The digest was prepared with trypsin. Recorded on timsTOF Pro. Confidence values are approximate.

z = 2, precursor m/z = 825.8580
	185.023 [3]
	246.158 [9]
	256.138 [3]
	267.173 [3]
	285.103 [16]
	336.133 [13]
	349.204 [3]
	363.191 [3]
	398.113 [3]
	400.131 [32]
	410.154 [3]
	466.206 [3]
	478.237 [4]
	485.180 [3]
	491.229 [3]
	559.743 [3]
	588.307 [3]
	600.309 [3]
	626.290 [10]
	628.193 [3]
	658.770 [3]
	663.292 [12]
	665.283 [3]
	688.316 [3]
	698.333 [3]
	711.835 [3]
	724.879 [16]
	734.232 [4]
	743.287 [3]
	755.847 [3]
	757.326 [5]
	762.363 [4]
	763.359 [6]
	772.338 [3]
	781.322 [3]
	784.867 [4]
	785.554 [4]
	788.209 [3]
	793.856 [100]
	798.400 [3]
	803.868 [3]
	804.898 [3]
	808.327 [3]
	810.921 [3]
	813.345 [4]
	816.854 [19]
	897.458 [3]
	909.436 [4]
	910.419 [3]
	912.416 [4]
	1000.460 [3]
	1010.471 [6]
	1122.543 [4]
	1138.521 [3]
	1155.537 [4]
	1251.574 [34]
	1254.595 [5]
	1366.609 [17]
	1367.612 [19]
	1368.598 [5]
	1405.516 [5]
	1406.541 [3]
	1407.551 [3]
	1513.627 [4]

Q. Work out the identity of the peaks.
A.
mz,ion
246.158,y2 +AR
663.292,y5 +QC(+71.04)D
762.363,y6 +V
909.436,y7 +F
1010.471,y8 +T
1251.574,y11 +PSG
626.290,y11²⁺
1366.609,y12 +D
1513.627,y13 +M(+15.99)
757.326,y13²⁺
285.103,b2 +HM(+15.99)
400.131,b3 +D
336.133,b3-CH4SO
793.856,parent-CH4SO²⁺
816.854,parent-H2O²⁺
1367.612,y12 M+1

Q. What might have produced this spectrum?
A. HM(+15.99)DPSGTFVQC(+71.04)DAR
Assignment confidence: confident, 99%
Other contenders: none close

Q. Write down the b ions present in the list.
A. b2 and b3.

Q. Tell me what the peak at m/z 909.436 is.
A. m/z 909.436 is y7: the last 7 residues (FVQCDAR), charge 1+.

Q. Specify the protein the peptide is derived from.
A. Proteasome subunit alpha type-5 (PSMA5, P28066), residues 155 to 168.